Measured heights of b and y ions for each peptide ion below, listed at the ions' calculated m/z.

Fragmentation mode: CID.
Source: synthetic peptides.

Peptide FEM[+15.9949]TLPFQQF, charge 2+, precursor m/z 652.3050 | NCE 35
277.118[1.00] [b2], 294.145[2.00] [y2], 422.203[2.00] [y3]
424.154[1.00] [b3], 525.201[2.00] [b4], 569.272[16.00] [y4]
638.285[91.99] [b5], 666.325[100.00] [y5], 779.409[2.00] [y6]
882.407[2.00] [b7], 1010.465[3.00] [b8], 1138.524[3.00] [b9]

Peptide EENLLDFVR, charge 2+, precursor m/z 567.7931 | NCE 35
175.119[8.00] [y1], 259.092[3.00] [b2], 274.187[12.00] [y2]
373.135[2.00] [b3], 421.256[28.00] [y3], 438.751[4.00] [y7^2+]
486.219[10.00] [b4], 503.272[5.00] [y8^2+], 536.283[100.00] [y4]
599.304[4.00] [b5], 649.367[71.00] [y5], 714.330[2.00] [b6]
762.451[5.00] [y6], 861.399[2.00] [b7], 876.494[7.00] [y7]
960.467[2.00] [b8]

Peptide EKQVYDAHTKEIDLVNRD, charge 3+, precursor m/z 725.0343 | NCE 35
258.145[3.00] [b2], 290.146[2.00] [y2], 382.185[1.00] [b6^2+]
386.203[9.00] [b3], 404.189[11.00] [y3], 422.730[4.00] [y7^2+]
485.272[4.00] [b4], 486.233[3.00] [b8^2+], 487.251[2.00] [y8^2+]
503.257[17.00] [y4], 536.757[4.00] [b9^2+], 551.299[8.00] [y9^2+]
600.804[9.00] [b10^2+], 601.822[21.00] [y10^2+], 616.341[50.00] [y5]
648.335[10.00] [b5], 665.325[15.00] [b11^2+], 670.352[10.00] [y11^2+]
705.870[97.02] [y12^2+], 731.368[30.00] [y6], 763.362[46.00] [b6]
779.381[18.99] [b13^2+], 834.399[2.00] [b7], 835.923[21.00] [b14^2+]
844.452[77.98] [y7], 885.457[18.99] [b15^2+], 894.450[89.01] [y15^2+]
942.479[3.00] [b16^2+], 958.479[100.00] [y16^2+], 971.458[38.99] [b8]
973.495[31.01] [y8], 1020.529[5.00] [b17^2+], 1072.506[3.00] [b9]
1101.590[9.00] [y9], 1202.638[6.00] [y10], 1410.734[1.00] [y12]

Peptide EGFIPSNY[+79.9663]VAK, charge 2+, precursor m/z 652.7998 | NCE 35
334.140[12.00] [b3], 429.691[14.00] [y7^2+], 447.224[8.00] [b4]
486.234[11.00] [y8^2+], 559.768[2.00] [y9^2+], 761.323[3.00] [y6]
858.376[100.00] [y7], 971.460[6.00] [y8]

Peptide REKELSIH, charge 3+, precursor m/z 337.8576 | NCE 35
156.077[77.00] [y1], 207.627[3.00] [b3^2+], 235.142[8.00] [y4^2+]
269.161[17.00] [y2], 272.148[50.98] [b4^2+], 286.151[35.01] [b2]
299.663[3.00] [y5^2+], 328.690[40.99] [b5^2+], 356.193[68.02] [y3]
363.711[4.00] [y6^2+], 372.206[4.00] [b6^2+], 414.246[100.00] [b3]
428.748[18.01] [b7^2+], 469.277[58.98] [y4], 543.289[10.00] [b4]
598.320[9.00] [y5], 656.373[3.00] [b5], 726.414[2.00] [y6]

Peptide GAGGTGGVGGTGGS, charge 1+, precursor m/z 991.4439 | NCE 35
378.162[2.47] [y5], 435.183[14.82] [y6], 458.199[1.23] [b7]
534.252[14.82] [y7], 557.268[18.52] [b8], 591.273[27.15] [y8]
614.289[7.41] [b9], 648.295[41.97] [y9], 671.311[6.17] [b10]
749.342[19.75] [y10], 772.358[14.82] [b11], 806.364[22.22] [y11]
829.380[7.41] [b12], 863.385[100.00] [y12], 886.401[56.79] [b13]
934.422[4.94] [y13]

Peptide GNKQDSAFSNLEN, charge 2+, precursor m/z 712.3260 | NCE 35
262.103[8.00] [y2], 300.167[3.00] [b3], 315.646[5.00] [b6^2+]
351.164[4.00] [b7^2+], 375.187[12.00] [y3], 424.698[1.00] [b8^2+]
428.225[7.00] [b4], 468.215[6.00] [b9^2+], 489.230[14.00] [y4]
525.236[5.00] [b10^2+], 543.252[35.01] [b5], 576.262[54.98] [y5]
581.778[15.00] [b11^2+], 626.794[11.00] [y11^2+], 630.284[28.00] [b6]
646.299[100.00] [b12^2+], 683.815[18.99] [y12^2+], 701.321[36.01] [b7]
723.331[27.00] [y6], 794.368[15.00] [y7], 848.390[85.99] [b8]
881.400[24.00] [y8], 935.422[22.00] [b9], 996.427[9.00] [y9]
1049.465[18.01] [b10], 1124.485[12.00] [y10], 1162.549[37.01] [b11]
1291.591[18.99] [b12]

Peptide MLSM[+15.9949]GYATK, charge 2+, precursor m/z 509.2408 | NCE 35
245.132[18.01] [b2], 248.160[2.00] [y2], 319.198[4.00] [y3]
332.164[2.00] [b3], 387.179[6.00] [y7^2+], 443.721[6.00] [y8^2+]
479.199[2.00] [b4], 482.261[2.00] [y4], 539.282[7.00] [y5]
686.318[6.00] [y6], 699.284[2.00] [b6], 770.321[2.00] [b7]
773.350[100.00] [y7], 871.369[2.00] [b8], 886.434[11.00] [y8]

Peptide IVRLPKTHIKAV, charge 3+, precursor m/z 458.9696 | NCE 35
185.134[9.09] [b3^2+], 189.123[16.37] [y2], 213.160[5.45] [b2]
215.655[7.28] [y4^2+], 241.676[7.28] [b4^2+], 284.184[21.81] [y5^2+]
290.202[3.64] [b5^2+], 317.218[10.91] [y3], 334.708[47.27] [y6^2+]
354.250[10.91] [b6^2+], 369.261[9.09] [b3], 398.756[5.45] [y7^2+]
404.774[27.27] [b7^2+], 430.302[25.46] [y4], 447.282[41.82] [y8^2+]
473.303[36.35] [b8^2+], 482.345[7.28] [b4], 503.824[1.82] [y9^2+]
529.845[58.20] [b9^2+], 567.361[20.00] [y5], 579.398[7.28] [b5]
581.875[14.55] [y10^2+], 593.893[100.00] [b10^2+], 629.411[78.17] [b11^2+]
631.409[21.81] [y11^2+], 668.409[10.91] [y6], 707.493[54.54] [b6]
808.540[5.45] [b7]

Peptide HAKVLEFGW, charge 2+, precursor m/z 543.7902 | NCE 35
205.097[41.99] [y1], 209.103[8.00] [b2], 262.119[15.00] [y2]
337.198[2.00] [b3], 339.700[1.00] [b6^2+], 409.187[10.00] [y3]
413.235[11.00] [b7^2+], 436.267[2.00] [b4], 441.745[25.00] [b8^2+]
549.351[2.00] [b5], 651.314[2.00] [y5], 678.393[20.00] [b6]
750.382[2.00] [y6], 825.462[16.00] [b7], 878.477[12.00] [y7]
882.483[100.00] [b8], 949.514[10.00] [y8]

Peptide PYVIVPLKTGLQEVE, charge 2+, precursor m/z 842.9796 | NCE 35
261.123[5.00] [b2], 360.192[17.00] [b3], 473.276[17.00] [b4]
557.311[1.00] [y10^2+], 572.344[34.01] [b5], 663.387[2.00] [y12^2+]
669.397[1.00] [b6], 712.922[2.00] [y13^2+], 719.919[7.00] [b13^2+]
769.453[10.00] [b14^2+], 775.383[2.00] [y7], 782.481[5.00] [b7]
794.453[2.00] [y14^2+], 903.478[4.00] [y8], 910.576[2.00] [b8]
1011.624[2.00] [b9], 1016.562[2.00] [y9], 1068.645[1.00] [b10]
1113.615[100.00] [y10], 1181.729[3.00] [b11], 1212.683[1.00] [y11]
1309.788[4.00] [b12], 1325.767[5.00] [y12], 1438.830[3.00] [b13]

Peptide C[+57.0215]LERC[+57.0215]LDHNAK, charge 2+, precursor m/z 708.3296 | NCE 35
332.193[7.00] [y3], 403.165[2.00] [b3], 416.694[1.00] [b6^2+]
469.252[60.01] [y4], 507.251[8.00] [y8^2+], 542.737[10.00] [b8^2+]
559.266[4.00] [b4], 584.279[3.00] [y5], 599.758[62.01] [b9^2+]
628.314[3.00] [y10^2+], 635.277[60.01] [b10^2+], 697.363[3.00] [y6]
719.296[2.00] [b5], 832.380[7.00] [b6], 857.393[3.00] [y7]
947.407[100.00] [b7], 1013.495[1.00] [y8], 1084.466[13.00] [b8]
1142.537[2.00] [y9], 1198.509[3.00] [b9], 1269.546[3.00] [b10]